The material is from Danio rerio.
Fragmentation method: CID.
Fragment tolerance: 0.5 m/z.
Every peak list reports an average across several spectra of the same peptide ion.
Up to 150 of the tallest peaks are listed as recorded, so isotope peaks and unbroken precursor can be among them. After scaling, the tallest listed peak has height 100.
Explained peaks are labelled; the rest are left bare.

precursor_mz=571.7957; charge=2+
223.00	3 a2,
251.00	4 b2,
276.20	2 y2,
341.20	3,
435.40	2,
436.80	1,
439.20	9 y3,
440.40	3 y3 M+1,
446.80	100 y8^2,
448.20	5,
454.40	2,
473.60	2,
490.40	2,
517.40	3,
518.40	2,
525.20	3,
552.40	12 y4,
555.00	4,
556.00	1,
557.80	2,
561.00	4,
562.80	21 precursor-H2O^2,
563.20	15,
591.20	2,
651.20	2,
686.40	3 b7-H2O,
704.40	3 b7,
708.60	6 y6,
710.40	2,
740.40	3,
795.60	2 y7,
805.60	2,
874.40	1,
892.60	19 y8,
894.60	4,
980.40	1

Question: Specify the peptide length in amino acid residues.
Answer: 10 residues in total.

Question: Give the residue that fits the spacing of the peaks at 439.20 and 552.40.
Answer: A residue mass of 113.08, that of leucine or isoleucine (L/I), matches the observed gap of 113.20.

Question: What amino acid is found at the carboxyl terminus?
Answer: That is arginine (R).

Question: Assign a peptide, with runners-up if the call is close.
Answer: YSPSGVLYTR
Est. probability: 99%
Alternative assignments: none close

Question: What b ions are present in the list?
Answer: b2 and b7.

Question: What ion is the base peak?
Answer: m/z 446.80 represents y8^2, namely the last 8 residues (PSGVLYTR), charge 2+.

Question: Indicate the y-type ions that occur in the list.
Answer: y2, y3, y4, y6, y7 and y8.